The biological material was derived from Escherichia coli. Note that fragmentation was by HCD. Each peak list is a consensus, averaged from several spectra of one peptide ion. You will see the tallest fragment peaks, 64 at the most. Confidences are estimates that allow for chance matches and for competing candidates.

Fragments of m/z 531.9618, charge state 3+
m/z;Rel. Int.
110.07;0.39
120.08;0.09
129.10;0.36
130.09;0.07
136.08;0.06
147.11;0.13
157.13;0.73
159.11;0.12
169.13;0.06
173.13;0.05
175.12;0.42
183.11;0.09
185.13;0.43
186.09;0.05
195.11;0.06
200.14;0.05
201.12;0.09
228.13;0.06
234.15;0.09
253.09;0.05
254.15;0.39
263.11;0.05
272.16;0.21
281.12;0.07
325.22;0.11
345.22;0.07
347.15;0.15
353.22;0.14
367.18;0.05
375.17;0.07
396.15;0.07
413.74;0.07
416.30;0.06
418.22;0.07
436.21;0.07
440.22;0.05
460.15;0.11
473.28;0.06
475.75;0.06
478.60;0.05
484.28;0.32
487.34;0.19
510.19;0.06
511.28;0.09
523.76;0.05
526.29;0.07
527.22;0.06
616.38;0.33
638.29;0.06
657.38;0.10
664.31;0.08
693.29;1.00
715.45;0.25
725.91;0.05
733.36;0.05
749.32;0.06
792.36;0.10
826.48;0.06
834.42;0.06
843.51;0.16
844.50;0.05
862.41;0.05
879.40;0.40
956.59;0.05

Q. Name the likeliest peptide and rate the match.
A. [Acetyl]-THDNKLQVEAIKR (99%)

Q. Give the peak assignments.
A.
m/z 175.12: y1
m/z 416.30: y3
m/z 487.34: y4
m/z 616.38: y5
m/z 715.45: y6
m/z 956.59: y8
m/z 657.38: y11++
m/z 725.91: y12++
m/z 484.28: y12+++
m/z 281.12: b2
m/z 396.15: b3
m/z 510.19: b4
m/z 638.29: b5
m/z 440.22: b7++
m/z 200.14: y3-NH3++
m/z 826.48: y7-NH3
m/z 413.74: y7-NH3++
m/z 263.11: b2-H2O
m/z 733.36: b6-H2O
m/z 367.18: b6-H2O++
m/z 862.41: b7-NH3
m/z 526.29: precursor-NH3+++
m/z 110.07: immonium H